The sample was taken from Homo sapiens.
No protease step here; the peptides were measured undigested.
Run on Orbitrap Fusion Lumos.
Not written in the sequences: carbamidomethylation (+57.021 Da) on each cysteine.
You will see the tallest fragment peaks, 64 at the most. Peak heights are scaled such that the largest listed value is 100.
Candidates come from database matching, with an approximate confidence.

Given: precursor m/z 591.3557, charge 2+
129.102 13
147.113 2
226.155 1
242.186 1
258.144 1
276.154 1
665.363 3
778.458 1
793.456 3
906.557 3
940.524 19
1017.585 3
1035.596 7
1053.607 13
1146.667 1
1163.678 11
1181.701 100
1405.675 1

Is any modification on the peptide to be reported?
No.

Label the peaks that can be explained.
{"y1": 147.113, "y2": 276.154, "y5": 665.363, "y6": 793.456, "y7": 940.524, "y8": 1053.607, "b2": 242.186, "b6": 778.458, "b7": 906.557, "b8": 1035.596, "y1-H2O": 129.102, "y2-H2O": 258.144, "b8-H2O": 1017.585, "precursor": 1181.701}

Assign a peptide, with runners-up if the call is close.
KIFKNFKEK
Est. probability: 99%